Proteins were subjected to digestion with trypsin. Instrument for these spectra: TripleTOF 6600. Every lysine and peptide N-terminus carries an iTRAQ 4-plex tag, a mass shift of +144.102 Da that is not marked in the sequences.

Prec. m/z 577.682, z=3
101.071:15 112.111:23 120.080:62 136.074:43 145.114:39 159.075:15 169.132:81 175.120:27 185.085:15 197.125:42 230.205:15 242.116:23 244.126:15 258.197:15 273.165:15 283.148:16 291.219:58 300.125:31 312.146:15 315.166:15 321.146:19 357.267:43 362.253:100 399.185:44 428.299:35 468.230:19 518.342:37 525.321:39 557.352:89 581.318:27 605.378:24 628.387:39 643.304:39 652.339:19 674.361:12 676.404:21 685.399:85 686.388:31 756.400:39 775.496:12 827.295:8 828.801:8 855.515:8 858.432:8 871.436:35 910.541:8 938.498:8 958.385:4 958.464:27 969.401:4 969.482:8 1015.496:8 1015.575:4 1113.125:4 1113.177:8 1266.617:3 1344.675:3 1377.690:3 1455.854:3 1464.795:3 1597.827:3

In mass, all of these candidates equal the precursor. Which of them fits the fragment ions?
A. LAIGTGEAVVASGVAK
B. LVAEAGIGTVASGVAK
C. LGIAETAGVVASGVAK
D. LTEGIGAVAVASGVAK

Answer: B
The counts of b and y ions that match are 7 for A, 13 for B, 9 for C and 7 for D.

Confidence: very strong
Peaks accounted for:
| m/z | ion |
|---|---|
| 145.114 | cleaved tag |
| 230.205 | a1 |
| 258.197 | b1 |
| 291.219 | y1 |
| 315.166 | internal-VASG |
| 357.267 | b2 |
| 362.253 | y2 |
| 428.299 | b3 |
| 518.342 | y4 |
| 557.352 | b4 |
| 605.378 | y5 |
| 628.387 | b5 |
| 676.404 | y6 |
| 685.399 | b6 |
| 775.496 | y7 |
| 855.515 | b8 |
| 1455.854 | y15-H2O |